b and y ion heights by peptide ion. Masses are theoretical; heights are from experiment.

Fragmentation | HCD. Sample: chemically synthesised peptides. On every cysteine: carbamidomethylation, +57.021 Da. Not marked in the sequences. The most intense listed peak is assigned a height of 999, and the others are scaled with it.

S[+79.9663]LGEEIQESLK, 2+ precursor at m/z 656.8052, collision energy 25
147.113	210	y1
260.197	250	y2
281.090	270	b2
338.111	100	b3
347.229	240	y3
467.154	90	b4
476.271	340	y4
488.253	120	y8^2
604.330	579	y5
717.414	669	y6
846.457	979	y7
975.499	829	y8
1032.521	999	y9

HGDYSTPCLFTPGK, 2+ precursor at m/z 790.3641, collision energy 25
147.113	40	y1
195.088	190	b2
204.134	20	y2
301.187	999	y3
310.115	120	b3
402.235	240	y4
473.178	130	b4
516.216	30	b9^2
560.210	30	b5
589.750	20	b10^2
640.274	60	b11^2
661.258	210	b6
918.341	70	b8
919.471	310	y8
1020.518	70	y9
1031.425	160	b9
1107.550	150	y10
1178.494	220	b10
1270.614	110	y11
1279.541	539	b11
1385.641	140	y12
1442.662	160	y13

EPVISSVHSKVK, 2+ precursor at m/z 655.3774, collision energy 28
147.113	182	y1
227.103	61	b2
246.181	121	y2
326.171	91	b3
374.276	61	y3
436.253	121	y8^2
439.255	91	b4
461.308	182	y4
492.795	242	y9^2
542.330	182	y10^2
582.325	61	b11^2
590.856	363	y11^2
598.367	242	y5
697.436	91	y6
784.468	303	y7
871.500	999	y8
984.584	394	y9
1083.652	151	y10
1163.642	61	b11

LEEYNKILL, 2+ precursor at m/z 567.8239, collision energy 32
132.102	370	y1
243.134	999	b2
245.186	360	y2
372.177	230	b3
389.193	70	b6^2
486.365	130	y4
535.240	260	b4
600.408	110	y5
649.283	100	b5
763.471	170	y6
777.378	490	b6
890.462	899	b7
892.514	290	y7
1003.546	200	b8
1021.556	80	y8

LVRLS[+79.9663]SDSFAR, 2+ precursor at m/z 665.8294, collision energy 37
175.119	879	y1
213.160	140	b2
246.156	50	y2
369.261	330	b3
393.224	80	y3
480.257	999	y4
482.345	80	b4
595.283	80	y5
682.315	240	y6

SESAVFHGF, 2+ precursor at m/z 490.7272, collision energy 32
166.086	50	y1
217.082	909	b2
223.108	50	y2
303.655	30	y5^2
304.114	120	b3
360.167	999	y3
375.151	30	b4
507.235	480	y4
606.303	300	y5
677.341	220	y6
764.373	729	y7
893.415	20	y8

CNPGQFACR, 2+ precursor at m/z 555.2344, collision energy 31
175.119	90	y1
275.081	230	b2
335.150	40	y2
406.187	90	y3
418.198	370	y7^2
553.255	180	y4
681.314	90	y5
738.335	240	y6
835.388	999	y7
949.431	20	y8

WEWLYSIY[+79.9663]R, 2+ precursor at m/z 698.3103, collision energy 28
175.119	60	y1
316.129	519	b2
418.149	100	y2
502.208	290	b3
531.233	70	y3
540.749	20	y7^2
615.293	70	b4
618.265	480	y4
781.328	999	y5
894.412	539	y6
1080.491	849	y7
1209.534	110	y8

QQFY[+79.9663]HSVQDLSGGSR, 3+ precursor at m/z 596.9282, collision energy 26
175.119	80	y1
232.117	20	y5^2
257.124	80	b2
319.172	90	y3
376.194	430	y4
463.226	999	y5
485.695	70	b7^2
549.724	30	b8^2
571.781	30	y11^2
576.310	340	y6
607.237	150	b9^2
691.337	579	y7
693.296	150	y12^2
766.830	500	y13^2
819.396	390	y8
918.464	30	y9

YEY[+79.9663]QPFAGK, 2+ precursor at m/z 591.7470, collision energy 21
147.113	40	y1
204.134	200	y2
275.171	190	y3
293.113	579	b2
422.240	30	y4
510.215	120	y8^2
519.293	500	y5
536.143	190	b3
647.351	100	y6
664.201	300	b4
761.254	20	b5
890.381	999	y7
908.323	100	b6
979.360	110	b7
1019.423	160	y8
1036.381	30	b8

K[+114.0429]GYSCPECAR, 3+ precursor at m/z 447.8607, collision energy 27
175.119	30	y1
246.156	30	y2
275.635	30	b4^2
300.167	50	b2
316.645	490	y5^2
396.660	20	y6^2
406.187	280	y3
463.230	180	b3
535.229	190	y4
550.262	220	b4
632.282	999	y5
710.293	250	b5
792.313	10	y6

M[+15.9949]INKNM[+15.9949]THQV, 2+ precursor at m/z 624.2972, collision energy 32
246.145	799	y2
261.127	569	b2
383.204	470	y3
484.251	270	y4
501.728	969	b8^2
503.265	230	b4
565.758	959	b9^2
745.330	480	y6
764.343	340	b6
865.391	380	b7
873.425	589	y7
987.468	999	y8